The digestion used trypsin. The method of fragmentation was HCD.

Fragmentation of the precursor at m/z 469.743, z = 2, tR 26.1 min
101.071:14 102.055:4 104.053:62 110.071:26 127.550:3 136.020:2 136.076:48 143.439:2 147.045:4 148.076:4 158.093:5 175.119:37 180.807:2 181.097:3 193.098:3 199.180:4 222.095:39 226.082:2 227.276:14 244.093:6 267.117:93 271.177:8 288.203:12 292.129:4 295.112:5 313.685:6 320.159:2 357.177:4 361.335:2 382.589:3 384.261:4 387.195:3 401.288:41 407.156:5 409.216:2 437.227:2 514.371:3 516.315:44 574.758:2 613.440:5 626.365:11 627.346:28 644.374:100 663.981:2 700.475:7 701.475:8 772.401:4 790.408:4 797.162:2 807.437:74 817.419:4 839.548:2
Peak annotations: 175.12 is y1, 288.20 is y2, 401.29 is y3, 516.32 is y4, 644.37 is y5, 807.44 is y6, 295.11 is b2, 158.09 is y1-NH3, 271.18 is y2-NH3, 384.26 is y3-NH3, 626.37 is y5-H2O, 627.35 is y5-NH3, 313.69 is y5-H2O^2+, 790.41 is y6-NH3, 267.12 is a2, 244.09 is int QD, 292.13 is int YQ, 357.18 is int QDL, 407.16 is int YQD, 101.07 is imm Q, 104.05 is imm M, 136.08 is imm Y
Candidates, best first:
  MYQDLIR (prob. 0.99)
Formula: C41H67N11O12S | Calculated monoisotopic mass: 937.4691 Da | Intensity explained: 79% | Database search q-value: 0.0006 | Measured neutral mass: 937.471 Da | Residues the ladder does not order: none